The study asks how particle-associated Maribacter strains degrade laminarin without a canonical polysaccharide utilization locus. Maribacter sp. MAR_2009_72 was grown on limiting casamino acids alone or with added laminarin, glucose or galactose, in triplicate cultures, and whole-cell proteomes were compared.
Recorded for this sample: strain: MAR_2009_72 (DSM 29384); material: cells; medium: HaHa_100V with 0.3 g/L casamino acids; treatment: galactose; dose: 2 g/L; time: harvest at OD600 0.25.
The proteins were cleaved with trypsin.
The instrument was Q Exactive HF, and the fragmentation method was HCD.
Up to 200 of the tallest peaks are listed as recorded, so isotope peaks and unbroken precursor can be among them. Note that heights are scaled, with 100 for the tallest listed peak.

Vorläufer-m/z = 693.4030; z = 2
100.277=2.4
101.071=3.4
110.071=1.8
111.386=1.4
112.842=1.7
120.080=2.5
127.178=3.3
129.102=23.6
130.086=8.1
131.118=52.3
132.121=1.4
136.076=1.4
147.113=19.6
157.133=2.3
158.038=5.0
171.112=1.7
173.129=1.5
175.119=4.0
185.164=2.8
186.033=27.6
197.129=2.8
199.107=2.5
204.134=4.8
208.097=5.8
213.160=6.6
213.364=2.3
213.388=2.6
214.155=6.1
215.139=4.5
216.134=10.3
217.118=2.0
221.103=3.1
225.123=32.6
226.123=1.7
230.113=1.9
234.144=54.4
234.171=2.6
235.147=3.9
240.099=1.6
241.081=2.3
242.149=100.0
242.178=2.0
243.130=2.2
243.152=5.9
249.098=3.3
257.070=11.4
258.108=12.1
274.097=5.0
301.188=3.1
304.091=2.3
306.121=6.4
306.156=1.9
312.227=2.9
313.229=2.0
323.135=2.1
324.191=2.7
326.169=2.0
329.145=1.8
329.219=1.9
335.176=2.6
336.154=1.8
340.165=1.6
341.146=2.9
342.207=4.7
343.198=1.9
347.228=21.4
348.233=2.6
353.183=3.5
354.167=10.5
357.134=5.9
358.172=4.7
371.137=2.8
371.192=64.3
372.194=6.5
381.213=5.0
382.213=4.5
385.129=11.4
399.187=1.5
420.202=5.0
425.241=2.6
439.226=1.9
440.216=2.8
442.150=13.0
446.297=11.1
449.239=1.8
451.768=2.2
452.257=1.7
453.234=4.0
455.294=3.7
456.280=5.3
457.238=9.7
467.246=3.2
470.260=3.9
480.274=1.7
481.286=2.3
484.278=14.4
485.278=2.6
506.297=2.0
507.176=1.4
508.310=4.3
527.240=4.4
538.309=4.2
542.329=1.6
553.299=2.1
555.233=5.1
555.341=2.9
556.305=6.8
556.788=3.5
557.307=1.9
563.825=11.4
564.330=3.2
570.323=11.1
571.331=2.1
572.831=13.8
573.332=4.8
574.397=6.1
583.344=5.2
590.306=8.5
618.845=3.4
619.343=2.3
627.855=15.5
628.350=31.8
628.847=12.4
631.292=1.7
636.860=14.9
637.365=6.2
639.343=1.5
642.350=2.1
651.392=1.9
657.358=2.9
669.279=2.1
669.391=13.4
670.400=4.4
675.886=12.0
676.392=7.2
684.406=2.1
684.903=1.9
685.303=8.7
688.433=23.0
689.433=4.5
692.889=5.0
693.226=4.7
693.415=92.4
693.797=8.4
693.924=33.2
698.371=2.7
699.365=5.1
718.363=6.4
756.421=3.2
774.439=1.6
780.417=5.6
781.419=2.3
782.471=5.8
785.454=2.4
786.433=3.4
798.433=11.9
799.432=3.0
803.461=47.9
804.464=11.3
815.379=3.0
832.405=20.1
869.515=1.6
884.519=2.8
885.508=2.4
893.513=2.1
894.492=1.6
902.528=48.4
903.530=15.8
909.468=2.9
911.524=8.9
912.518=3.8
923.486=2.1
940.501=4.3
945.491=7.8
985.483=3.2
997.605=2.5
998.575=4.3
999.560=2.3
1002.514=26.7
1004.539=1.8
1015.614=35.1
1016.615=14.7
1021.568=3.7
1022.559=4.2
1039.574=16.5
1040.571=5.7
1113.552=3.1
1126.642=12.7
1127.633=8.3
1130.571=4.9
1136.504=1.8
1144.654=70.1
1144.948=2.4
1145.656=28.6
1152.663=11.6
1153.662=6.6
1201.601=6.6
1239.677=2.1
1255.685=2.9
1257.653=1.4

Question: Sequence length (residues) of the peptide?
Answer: Its length is 12 residues.

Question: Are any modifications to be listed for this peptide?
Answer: No modification to report.

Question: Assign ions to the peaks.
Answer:
* 147.113 = y1 +K
* 234.144 = y2 +S
* 347.228 = y3 +I
* 446.297 = y4 +V
* 688.433 = y6 +NK
* 803.461 = y7 +D
* 902.528 = y8 +V
* 451.768 = y8^2+
* 1015.614 = y9 +L
* 508.310 = y9^2+
* 1144.654 = y10 +E
* 572.831 = y10^2+
* 636.860 = y11^2+ +Q
* 242.149 = b2 +LQ
* 371.192 = b3 +E
* 484.278 = b4 +L
* 583.344 = b5 +V
* 698.371 = b6 +D
* 940.501 = b8 +NK
* 1039.574 = b9 +V
* 1152.663 = b10 +I
* 129.102 = y1-H2O
* 130.086 = y1-NH3
* 216.134 = y2-H2O
* 217.118 = y2-NH3
* 329.219 = y3-H2O
* 785.454 = y7-H2O
* 786.433 = y7-NH3
* 884.519 = y8-H2O
* 885.508 = y8-NH3
* 997.605 = y9-H2O
* 1126.642 = y10-H2O
* 563.825 = y10-H2O^2+
* 1255.685 = y11-NH3
* 627.855 = y11-H2O^2+
* 628.350 = y11-NH3^2+
* 225.123 = b2-NH3
* 353.183 = b3-H2O
* 354.167 = b3-NH3
* 467.246 = b4-NH3
* 923.486 = b8-NH3
* 1021.568 = b9-H2O
* 1022.559 = b9-NH3
* 214.155 = a2
* 343.198 = a3
* 456.280 = a4
* 912.518 = a8
* 185.164 = int. LV-CO
* 213.160 = int. LV
* 230.113 = int. QE-CO
* 240.099 = int. QE-H2O
* 258.108 = int. QE
* 329.145 = int. VDN
* 358.172 = int. DNK
* 455.294 = int. NKVI
* 457.238 = int. VDNK
* 470.260 = int. QELV
* 101.071 = imm. Q
* 235.147 = y2 M+1
* 243.152 = b2 M+1
* 348.233 = y3 M+1
* 372.194 = b3 M+1
* 485.278 = b4 M+1
* 564.330 = y10-H2O^2+ M+1
* 573.332 = y10^2+ M+1
* 628.847 = y11-NH3^2+ M+1
* 637.365 = y11^2+ M+1
* 689.433 = y6 M+1
* 804.464 = y7 M+1
* 903.530 = y8 M+1
* 1016.615 = y9 M+1
* 1040.571 = b9 M+1
* 1145.656 = y10 M+1
* 1153.662 = b10 M+1

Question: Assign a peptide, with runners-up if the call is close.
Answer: LQELVDNKVISK
Conf.: near certain

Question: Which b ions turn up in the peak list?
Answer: b2, b3, b4, b5, b6, b8, b9 and b10.

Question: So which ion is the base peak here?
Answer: The m/z 242.149 peak is b2, meaning the first 2 residues (LQ), charge 1+.

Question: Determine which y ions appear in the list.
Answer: y1, y2, y3, y4, y6, y7, y8, y9, y10 and y11.

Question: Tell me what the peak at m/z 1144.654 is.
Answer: m/z 1144.654 is labelled y10, which refers to the last 10 residues (ELVDNKVISK), charge 1+.